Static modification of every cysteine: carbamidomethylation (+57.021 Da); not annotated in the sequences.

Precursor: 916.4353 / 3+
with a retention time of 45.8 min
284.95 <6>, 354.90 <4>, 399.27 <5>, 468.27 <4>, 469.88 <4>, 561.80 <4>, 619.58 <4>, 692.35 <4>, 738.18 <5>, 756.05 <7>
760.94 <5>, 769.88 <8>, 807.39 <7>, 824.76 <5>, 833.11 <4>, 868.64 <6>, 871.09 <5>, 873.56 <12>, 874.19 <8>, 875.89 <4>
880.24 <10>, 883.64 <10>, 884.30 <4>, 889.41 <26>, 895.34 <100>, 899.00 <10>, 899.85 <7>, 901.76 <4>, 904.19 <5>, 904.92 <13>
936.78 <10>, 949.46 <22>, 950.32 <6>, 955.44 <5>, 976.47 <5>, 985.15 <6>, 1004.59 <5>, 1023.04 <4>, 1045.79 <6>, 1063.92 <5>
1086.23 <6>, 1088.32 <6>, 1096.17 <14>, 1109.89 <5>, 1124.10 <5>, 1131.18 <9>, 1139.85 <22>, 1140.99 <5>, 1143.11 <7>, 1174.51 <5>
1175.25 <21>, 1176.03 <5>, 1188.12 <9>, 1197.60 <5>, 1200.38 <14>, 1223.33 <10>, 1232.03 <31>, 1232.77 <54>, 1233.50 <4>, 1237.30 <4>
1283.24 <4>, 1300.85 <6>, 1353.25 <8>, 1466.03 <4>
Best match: M(ox)HNASTM(ox)AGMAFANAFLGISHSIAHK, 70%; alternatively M(ox)HNASTMAGM(ox)AFANAFLGISHSIAHK, 30%
Same sequence; the site is what is uncertain.
Species: Trichococcus patagoniensis
Fragment assignments (top candidate):
* 284.95 = b2
* 399.27 = b3
* 468.27 = y4
* 692.35 = y6
* 769.88 = b15++
* 899.00 = y17-H2O++
* 936.78 = y18++
* 949.46 = y9
* 950.32 = y9 M+1
* 985.15 = b19++
* 1096.17 = y21++
* 1139.85 = y22++
* 1175.25 = y23++
* 1188.12 = b23-H2O++
* 1232.03 = y24++
* 1232.77 = b24++

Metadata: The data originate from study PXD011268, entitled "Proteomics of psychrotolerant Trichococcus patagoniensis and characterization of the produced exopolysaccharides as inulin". The sample material stems from Trichococcus patagoniensis. The sample: strain: DSM 18806T; material: cells; treatment: growth at 30 °C; extract: French press lysate, in-gel tryptic digest; fraction: gel slice a. Protease for the digest: trypsin. How were the spectra acquired? On LTQ Orbitrap, using CID. Low-resolution MS/MS; allow 0.5 m/z on fragment masses.